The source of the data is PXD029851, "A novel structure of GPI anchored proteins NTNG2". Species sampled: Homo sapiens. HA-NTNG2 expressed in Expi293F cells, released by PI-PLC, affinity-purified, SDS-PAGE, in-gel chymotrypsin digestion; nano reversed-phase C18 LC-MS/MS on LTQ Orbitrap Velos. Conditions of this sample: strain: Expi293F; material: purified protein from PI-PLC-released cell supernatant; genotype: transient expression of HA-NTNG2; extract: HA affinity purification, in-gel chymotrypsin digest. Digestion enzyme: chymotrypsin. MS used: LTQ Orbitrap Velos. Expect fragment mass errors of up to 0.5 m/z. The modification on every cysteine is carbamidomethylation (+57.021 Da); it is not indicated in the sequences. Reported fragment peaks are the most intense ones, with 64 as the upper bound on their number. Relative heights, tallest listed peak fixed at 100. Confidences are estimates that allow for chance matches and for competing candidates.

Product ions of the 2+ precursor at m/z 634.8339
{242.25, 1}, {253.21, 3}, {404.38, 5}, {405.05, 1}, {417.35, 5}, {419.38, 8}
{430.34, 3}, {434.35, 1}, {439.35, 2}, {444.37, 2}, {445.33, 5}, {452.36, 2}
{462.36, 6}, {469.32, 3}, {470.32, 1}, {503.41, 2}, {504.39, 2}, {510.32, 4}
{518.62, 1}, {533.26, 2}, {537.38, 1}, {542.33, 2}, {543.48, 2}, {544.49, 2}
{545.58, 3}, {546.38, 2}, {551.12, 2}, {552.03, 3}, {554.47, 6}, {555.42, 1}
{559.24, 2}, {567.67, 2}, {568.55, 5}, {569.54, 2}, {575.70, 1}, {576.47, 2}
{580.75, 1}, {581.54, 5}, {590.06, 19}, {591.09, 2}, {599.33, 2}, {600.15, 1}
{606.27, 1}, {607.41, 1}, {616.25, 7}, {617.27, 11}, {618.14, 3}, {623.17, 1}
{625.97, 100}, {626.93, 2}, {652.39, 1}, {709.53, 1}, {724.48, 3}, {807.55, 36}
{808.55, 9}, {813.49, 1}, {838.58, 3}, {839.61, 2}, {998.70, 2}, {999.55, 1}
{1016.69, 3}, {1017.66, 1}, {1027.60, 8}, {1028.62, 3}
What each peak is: 253.21 (y2), 439.35 (y4), 510.32 (y5), 807.55 (y8), 404.38 (y8++), 1027.60 (y10), 462.36 (b4), 1016.69 (b10), 445.33 (b4-NH3), 998.70 (b10-H2O), 625.97 (precursor-H2O++), 808.55 (y8 13C), 1017.66 (b10 13C), 1028.62 (y10 13C)
First choice: QIGYPTVASVPH
Certainty: secure
Runners-up: -
Mods: none
Molecular formula: C58H89N15O17
Theoretical neutral mass: 1267.6561 Da
Share of listed intensity explained: 57%
Bond coverage: 5 of 11
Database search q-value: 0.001
Source protein: Large ribosomal subunit protein uL10 (RPLP0, P05388)
Neutral mass: 1267.653 Da